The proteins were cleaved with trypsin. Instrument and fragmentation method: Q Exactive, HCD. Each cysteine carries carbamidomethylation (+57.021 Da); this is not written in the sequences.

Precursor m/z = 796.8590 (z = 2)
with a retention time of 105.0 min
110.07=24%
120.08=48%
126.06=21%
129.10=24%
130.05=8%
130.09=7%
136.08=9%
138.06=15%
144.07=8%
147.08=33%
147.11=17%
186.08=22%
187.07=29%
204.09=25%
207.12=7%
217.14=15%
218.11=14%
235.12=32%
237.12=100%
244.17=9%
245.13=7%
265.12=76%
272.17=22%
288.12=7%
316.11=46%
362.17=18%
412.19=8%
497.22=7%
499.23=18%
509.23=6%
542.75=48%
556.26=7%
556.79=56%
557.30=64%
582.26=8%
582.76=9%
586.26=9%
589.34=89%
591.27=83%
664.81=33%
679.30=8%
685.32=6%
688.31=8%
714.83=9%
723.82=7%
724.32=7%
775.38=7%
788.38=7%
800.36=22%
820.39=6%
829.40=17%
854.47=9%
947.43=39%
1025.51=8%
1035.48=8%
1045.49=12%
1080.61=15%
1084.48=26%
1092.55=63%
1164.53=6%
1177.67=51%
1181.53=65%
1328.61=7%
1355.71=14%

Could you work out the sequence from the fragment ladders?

Precursor: m/z 796.8590; charge: 2+; neutral mass: 1591.703 Da.

y ladder from the C-terminus, baseline water + proton = 19.018:
y1 147.08: +128.06 = Q
y2 218.11: +71.03 = A
y4 362.17: +144.06 = a gap that fits G + S (order open)
y5 499.23: +137.06 = H
y6 586.26: +87.03 = S
y7 685.32: +99.06 = V
y8 800.36: +115.04 = D
y9 947.43: +147.07 = F
y10 1084.48: +137.05 = H
y11 1181.53: +97.05 = P
y12 1328.61: +147.08 = F
From: last y ion; to: whole peptide (MH+); difference: 264.10 = a gap that fits T + Y (order open)

With a proton (1.007) as the starting point, the b ladder from the N-terminus reads:
b2 265.12: +264.11 = a gap that fits T + Y (order open)
b3 412.19: +147.07 = F

Reading, N- to C-terminus: {264.11}FPHFDVSH{144.06}AQ (unresolved stretches are given as masses).

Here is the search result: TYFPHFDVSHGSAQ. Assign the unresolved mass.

Gap 264.11 -> TY (264.111)
Gap 144.06 -> GS (144.053)
Peptide mass: 1591.706 Da (calculated).

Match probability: 99%
Peaks accounted for: 147.08 y1 +Q | 218.11 y2 +A | 362.17 y4 +GS | 499.23 y5 +H | 586.26 y6 +S | 685.32 y7 +V | 800.36 y8 +D | 947.43 y9 +F | 1084.48 y10 +H | 542.75 y10++ | 1181.53 y11 +P | 591.27 y11++ | 1328.61 y12 +F | 664.81 y12++ | 265.12 b2 +TY | 412.19 b3 +F | 688.31 b12++ | 723.82 b13++ +A | 130.05 y1-NH3 | 288.12 y3-NH3 | 582.26 y11-H2O++ | 582.76 y11-NH3++ | 679.30 b12-H2O++ | 714.83 b13-H2O++ | 237.12 a2 | 207.12 internal-PH-CO | 235.12 internal-PH | 497.22 internal-PHFD | 110.07 imm(H) | 120.08 imm(F) | 136.08 imm(Y) | 724.32 b13++ isotope